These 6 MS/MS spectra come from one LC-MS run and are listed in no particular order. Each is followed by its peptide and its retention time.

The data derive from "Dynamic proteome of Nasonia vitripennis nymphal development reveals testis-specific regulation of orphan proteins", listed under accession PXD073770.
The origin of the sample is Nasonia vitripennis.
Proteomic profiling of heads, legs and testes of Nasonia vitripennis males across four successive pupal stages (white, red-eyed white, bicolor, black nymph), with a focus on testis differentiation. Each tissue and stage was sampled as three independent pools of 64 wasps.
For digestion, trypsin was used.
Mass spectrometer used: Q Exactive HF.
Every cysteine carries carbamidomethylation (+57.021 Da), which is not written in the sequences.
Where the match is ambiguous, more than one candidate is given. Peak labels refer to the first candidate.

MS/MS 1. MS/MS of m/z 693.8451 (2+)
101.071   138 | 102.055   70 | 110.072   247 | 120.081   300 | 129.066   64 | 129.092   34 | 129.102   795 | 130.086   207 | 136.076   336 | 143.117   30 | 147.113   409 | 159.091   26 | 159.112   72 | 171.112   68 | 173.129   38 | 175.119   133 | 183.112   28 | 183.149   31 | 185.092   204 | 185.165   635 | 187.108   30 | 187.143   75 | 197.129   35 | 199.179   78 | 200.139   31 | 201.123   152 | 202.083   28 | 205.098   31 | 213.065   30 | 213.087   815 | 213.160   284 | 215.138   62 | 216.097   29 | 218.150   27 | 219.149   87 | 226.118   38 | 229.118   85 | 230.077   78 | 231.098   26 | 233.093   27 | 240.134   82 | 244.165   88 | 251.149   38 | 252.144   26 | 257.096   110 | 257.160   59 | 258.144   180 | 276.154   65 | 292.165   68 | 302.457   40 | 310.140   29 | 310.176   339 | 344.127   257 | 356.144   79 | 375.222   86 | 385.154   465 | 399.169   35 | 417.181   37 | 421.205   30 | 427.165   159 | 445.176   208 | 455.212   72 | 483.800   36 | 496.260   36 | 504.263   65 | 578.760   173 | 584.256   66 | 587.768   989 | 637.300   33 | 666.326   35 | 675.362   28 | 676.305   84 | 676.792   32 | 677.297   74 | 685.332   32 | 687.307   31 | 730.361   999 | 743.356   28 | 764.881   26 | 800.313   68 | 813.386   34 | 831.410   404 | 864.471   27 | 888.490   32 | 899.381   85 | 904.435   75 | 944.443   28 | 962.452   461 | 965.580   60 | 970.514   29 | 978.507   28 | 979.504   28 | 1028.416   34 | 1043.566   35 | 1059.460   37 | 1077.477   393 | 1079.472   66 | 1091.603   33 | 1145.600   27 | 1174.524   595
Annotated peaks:
- 147.113: y1+ +K
- 276.154: y2+ +E
- 375.222: y3+ +V
- 504.263: y4+ +E
- 730.361: y6+ +PE
- 831.410: y7+ +T
- 962.452: y8+ +M
- 1077.477: y9+ +D
- 1174.524: y10+ +P
- 587.768: y10++
- 637.300: y11++ +V
- 213.160: b2+ +IV
- 129.102: y1-H2O+
- 130.086: y1-NH3+
- 258.144: y2-H2O+
- 813.386: y7-H2O+
- 944.443: y8-H2O+
- 1059.460: y9-H2O+
- 578.760: y10-H2O++
- 185.165: a2+
- 685.332: prec-NH3++
- 185.092: internal-PD-CO
- 197.129: internal-VP
- 201.123: internal-EV-CO
- 205.098: internal-MT-CO
- 213.087: internal-PD
- 229.118: internal-EV
- 233.093: internal-MT
- 344.127: internal-PDM
- 356.144: internal-PEE
- 445.176: internal-PDMT
- 455.212: internal-PEEV
- 584.256: internal-PEEVE
- 102.055: imm. E
Proposed sequence: IVPDMTPEEVEK (secure)
RT (min): 49.0

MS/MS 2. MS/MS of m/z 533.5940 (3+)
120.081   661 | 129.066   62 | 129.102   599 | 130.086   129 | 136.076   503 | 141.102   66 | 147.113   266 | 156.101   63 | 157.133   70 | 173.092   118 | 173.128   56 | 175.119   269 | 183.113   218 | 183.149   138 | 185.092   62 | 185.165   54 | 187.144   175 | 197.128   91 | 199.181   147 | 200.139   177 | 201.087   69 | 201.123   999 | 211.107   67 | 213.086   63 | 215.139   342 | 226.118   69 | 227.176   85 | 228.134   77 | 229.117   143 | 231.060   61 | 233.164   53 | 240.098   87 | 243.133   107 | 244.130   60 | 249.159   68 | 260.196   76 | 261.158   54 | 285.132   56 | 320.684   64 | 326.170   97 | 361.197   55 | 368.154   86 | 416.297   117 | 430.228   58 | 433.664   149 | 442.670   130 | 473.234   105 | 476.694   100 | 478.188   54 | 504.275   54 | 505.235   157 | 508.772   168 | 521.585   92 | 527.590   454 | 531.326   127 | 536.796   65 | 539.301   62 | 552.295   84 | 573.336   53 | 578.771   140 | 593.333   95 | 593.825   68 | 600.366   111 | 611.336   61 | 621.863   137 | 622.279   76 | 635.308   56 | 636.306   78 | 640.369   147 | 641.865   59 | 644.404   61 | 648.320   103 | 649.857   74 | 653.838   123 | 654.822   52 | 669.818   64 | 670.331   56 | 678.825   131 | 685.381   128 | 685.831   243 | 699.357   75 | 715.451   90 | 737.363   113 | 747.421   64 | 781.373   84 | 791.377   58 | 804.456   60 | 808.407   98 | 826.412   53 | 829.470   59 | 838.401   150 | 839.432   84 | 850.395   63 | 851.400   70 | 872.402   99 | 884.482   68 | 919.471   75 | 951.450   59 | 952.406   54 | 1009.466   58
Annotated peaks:
- 175.119: y1+ +R
- 539.301: y4+ +NLH
- 872.402: y7+ +AM[Oxidation]D
- 1009.466: y8+ +H
- 505.235: y8++
- 578.771: y9++ +F
- 635.308: y10++ +L
- 685.831: y11++ +T
- 229.117: b2+ +DI
- 473.234: b8++
- 737.363: y6-CH4SO+
- 808.407: y7-CH4SO+
- 653.838: y11-CH4SO++
- 211.107: b2-H2O+
- 201.123: a2+
- 527.590: prec-H2O+++
- 120.081: imm. F
Proposed sequence: DITLFHAM[Oxidation]DNLHR (secure)
RT (min): 49.3

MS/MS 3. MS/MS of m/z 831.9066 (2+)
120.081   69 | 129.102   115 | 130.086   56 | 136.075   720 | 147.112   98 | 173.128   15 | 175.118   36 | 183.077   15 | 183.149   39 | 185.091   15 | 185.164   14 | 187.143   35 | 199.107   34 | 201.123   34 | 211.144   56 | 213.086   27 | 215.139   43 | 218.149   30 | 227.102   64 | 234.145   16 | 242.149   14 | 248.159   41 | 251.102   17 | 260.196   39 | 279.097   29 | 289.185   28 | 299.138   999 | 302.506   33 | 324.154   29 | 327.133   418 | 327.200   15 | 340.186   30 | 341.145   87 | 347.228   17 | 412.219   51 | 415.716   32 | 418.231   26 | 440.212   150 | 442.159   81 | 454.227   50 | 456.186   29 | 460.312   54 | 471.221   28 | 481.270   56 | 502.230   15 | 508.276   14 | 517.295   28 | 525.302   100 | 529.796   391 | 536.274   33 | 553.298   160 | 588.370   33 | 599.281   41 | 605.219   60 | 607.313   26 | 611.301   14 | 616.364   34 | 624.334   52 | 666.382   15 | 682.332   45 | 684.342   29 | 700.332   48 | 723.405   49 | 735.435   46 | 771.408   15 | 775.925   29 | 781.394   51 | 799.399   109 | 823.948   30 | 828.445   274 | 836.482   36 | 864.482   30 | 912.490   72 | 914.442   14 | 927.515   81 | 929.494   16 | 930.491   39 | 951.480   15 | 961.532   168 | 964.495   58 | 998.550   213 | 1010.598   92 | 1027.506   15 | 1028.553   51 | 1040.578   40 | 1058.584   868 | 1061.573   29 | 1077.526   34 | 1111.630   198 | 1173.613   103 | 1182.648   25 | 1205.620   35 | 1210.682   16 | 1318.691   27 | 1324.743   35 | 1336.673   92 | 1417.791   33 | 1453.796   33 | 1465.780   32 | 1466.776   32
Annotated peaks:
- 147.112: y1+ +K
- 260.196: y2+ +L
- 460.312: y4+ +TV
- 588.370: y5+ +Q
- 735.435: y6+ +F
- 864.482: y7+ +E
- 961.532: y8+ +P
- 481.270: y8++
- 1058.584: y9+ +P
- 529.796: y9++
- 1173.613: y10+ +D
- 1336.673: y11+ +Y
- 327.133: b2+ +YY
- 605.219: b4+ +YD
- 129.102: y1-H2O+
- 130.086: y1-NH3+
- 1040.578: y9-H2O+
- 299.138: a2+
- 173.128: internal-TV-CO
- 185.091: internal-DP-CO
- 199.107: internal-PE-CO
- 201.123: internal-TV
- 213.086: internal-DP
- 227.102: internal-PE
- 251.102: internal-YD-CO
- 279.097: internal-YD
- 324.154: internal-PPE
- 442.159: internal-YYD
- 471.221: internal-PPEF
- 502.230: internal-PEFQ
- 599.281: internal-PPEFQ
- 700.332: internal-PPEFQT
- 120.081: imm. F
- 136.075: imm. Y
Proposed sequence: YYYDPPEFQTVLK (secure)
Probable co-eluting peptide: IPENVIAVPDVVEAAK [z=2] - b2+ 211.144, y2+ 218.149, y3+ 289.185, b3+ 340.186, y4+ 418.231, b4+ 454.227, y5+ 517.295, b5+ 553.298, y6+ 616.364, b6+ 666.382, y8+ 828.445, b8+ 836.482, y9+ 927.515, y10+ 998.550, y11+ 1111.630, y13+ 1324.743
RT (min): 75.9

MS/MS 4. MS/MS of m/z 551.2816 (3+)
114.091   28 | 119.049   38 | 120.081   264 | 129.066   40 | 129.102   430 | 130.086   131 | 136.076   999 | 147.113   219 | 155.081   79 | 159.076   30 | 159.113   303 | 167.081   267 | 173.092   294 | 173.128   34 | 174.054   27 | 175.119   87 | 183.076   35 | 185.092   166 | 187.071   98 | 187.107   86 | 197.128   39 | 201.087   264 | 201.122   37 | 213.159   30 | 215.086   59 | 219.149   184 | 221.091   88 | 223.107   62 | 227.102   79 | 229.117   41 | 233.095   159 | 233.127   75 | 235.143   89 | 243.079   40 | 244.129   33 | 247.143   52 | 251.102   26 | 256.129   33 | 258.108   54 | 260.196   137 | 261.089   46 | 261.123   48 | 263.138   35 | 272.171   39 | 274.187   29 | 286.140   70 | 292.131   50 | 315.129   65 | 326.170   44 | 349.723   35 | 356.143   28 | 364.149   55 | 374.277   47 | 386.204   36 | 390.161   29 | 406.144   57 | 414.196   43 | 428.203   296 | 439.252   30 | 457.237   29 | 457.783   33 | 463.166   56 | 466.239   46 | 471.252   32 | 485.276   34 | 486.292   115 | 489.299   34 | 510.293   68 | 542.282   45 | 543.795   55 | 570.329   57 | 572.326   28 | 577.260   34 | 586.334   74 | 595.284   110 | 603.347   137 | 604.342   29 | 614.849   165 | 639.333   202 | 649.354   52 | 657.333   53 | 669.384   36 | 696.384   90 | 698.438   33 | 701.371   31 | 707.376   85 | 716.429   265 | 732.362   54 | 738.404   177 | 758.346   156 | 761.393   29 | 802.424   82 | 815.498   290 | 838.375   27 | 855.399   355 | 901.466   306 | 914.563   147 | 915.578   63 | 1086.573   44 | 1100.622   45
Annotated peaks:
- 147.113: y1+ +K
- 374.277: y3+ +KV
- 489.299: y4+ +D
- 603.347: y5+ +N
- 716.429: y6+ +L
- 815.498: y7+ +V
- 914.563: y8+ +V
- 457.783: y8++
- 1100.622: y10+ +GE
- 586.334: y11++ +A
- 614.849: y12++ +G
- 696.384: y13++ +Y
- 261.089: b2+ +EM
- 129.102: y1-H2O+
- 130.086: y1-NH3+
- 243.079: b2-H2O+
- 406.144: b3-H2O+
- 463.166: b4-H2O+
- 233.095: a2+
- 258.108: internal-AGE
- 286.140: internal-GEV
- 292.131: internal-YGA
- 315.129: internal-GAGE
- 457.237: internal-NDKV
- 471.252: internal-LNDK
- 136.076: imm. Y
Proposed sequence: EMYGAGEVVLNDKVK (secure)
RT (min): 47.4

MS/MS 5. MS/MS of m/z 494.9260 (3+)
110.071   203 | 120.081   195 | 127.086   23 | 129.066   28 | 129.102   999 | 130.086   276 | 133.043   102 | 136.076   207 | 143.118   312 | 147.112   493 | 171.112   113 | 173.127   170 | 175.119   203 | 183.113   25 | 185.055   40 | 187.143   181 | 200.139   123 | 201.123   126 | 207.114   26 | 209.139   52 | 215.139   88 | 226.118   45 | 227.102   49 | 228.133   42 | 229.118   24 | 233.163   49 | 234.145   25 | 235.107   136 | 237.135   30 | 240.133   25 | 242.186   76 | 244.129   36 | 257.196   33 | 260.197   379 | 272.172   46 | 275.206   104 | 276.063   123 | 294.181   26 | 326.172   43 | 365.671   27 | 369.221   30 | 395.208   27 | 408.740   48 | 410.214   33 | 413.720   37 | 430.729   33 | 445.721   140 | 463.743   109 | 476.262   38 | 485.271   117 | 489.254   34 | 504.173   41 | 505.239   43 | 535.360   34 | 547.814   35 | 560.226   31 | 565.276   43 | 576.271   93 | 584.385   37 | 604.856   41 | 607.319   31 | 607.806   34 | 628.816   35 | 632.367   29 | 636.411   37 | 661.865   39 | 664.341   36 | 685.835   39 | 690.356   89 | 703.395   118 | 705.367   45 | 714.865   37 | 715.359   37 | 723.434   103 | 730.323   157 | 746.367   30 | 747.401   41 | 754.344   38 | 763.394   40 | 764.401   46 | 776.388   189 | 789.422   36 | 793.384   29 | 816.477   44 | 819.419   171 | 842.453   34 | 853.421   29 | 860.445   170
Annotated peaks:
- 147.112: y1+ +K
- 275.206: y2+ +K
- 535.360: y4+ +FI
- 636.411: y5+ +T
- 723.434: y6+ +S
- 547.814: y9++ +DKQ
- 661.865: y11++ +DI
- 276.063: b2+ +CD
- 504.173: b4+ +ID
- 129.102: y1-H2O+
- 130.086: y1-NH3+
- 257.196: y2-H2O+
- 133.043: a1+
- 489.254: prec-NH3+++
- 120.081: imm. F
Proposed sequence: CDIDKQSTFIKK (secure)
RT (min): 22.9

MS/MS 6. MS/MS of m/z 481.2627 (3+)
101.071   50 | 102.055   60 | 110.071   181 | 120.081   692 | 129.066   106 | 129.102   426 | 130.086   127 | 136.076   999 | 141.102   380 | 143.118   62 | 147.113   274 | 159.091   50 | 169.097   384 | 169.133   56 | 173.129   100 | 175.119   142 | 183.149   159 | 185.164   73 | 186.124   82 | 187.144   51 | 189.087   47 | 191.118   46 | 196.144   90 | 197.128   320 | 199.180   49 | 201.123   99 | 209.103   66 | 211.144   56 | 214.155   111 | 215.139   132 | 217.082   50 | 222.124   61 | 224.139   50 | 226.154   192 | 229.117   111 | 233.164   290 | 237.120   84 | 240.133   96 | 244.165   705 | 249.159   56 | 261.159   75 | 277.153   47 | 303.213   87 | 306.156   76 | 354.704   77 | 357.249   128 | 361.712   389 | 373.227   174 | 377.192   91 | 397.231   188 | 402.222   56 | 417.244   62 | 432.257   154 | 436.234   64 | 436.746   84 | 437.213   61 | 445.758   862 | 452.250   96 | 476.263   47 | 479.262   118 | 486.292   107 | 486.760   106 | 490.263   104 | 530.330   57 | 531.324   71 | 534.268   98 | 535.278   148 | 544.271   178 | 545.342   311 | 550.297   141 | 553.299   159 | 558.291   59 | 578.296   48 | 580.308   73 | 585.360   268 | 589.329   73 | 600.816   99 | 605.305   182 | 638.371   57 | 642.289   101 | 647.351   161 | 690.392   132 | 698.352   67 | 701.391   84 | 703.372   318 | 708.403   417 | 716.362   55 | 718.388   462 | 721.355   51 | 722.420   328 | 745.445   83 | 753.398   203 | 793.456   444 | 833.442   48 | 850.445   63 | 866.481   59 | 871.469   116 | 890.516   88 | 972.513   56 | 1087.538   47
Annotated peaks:
- 147.113: y1+ +K
- 303.213: y2+ +R
- 432.257: y3+ +E
- 545.342: y4+ +L
- 708.403: y5+ +Y
- 354.704: y5++
- 871.469: y6+ +Y
- 436.234: y6++
- 972.513: y7+ +T
- 486.760: y7++
- 1087.538: y8+ +D
- 544.271: y8++
- 600.816: y9++ +I
- 129.102: y1-H2O+
- 130.086: y1-NH3+
- 690.392: y5-H2O+
- 224.139: b2-H2O+
- 452.250: b4-H2O+
- 553.299: b5-H2O+
- 716.362: b6-H2O+
- 101.071: a1+
- 214.155: a2+
- 102.055: imm. E
- 136.076: imm. Y
Proposed sequence: QIIDTYYLERK (secure)
RT (min): 49.3